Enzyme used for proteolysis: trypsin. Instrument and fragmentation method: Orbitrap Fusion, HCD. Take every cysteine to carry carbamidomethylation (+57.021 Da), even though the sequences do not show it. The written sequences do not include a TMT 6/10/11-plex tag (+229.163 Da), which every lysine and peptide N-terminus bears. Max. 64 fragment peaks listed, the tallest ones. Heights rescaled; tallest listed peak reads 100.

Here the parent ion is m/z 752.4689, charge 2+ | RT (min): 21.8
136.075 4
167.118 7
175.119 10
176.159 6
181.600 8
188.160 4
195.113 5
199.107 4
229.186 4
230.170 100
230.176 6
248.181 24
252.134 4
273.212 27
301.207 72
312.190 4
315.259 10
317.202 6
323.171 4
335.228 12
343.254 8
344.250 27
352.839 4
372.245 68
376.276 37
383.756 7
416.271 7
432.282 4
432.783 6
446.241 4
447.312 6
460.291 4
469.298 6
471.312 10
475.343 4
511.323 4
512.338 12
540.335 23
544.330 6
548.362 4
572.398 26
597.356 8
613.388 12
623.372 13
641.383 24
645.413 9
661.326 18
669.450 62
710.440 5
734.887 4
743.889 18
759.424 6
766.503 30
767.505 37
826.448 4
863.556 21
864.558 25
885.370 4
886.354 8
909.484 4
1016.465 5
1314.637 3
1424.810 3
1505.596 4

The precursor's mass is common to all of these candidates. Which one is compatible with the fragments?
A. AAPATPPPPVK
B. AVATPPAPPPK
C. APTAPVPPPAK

Option A, AAPATPPPPVK. Compare the matched b and y ions: 13 for A, 3 for B and 3 for C.

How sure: 99%
Peak labels:
int(PP-CO)	167.118
int(PP)	195.113
int(TP)	199.107
tag ion	230.170
a1	273.212
b1	301.207
a2	344.250
b2	372.245
y1	376.276
y5^2+	383.756
y6^2+	432.282
b3	469.298
y2	475.343
a4	512.338
b4	540.335
y3	572.398
a5	613.388
b5-H2O	623.372
b5	641.383
y4	669.450
y5	766.503
y6	863.556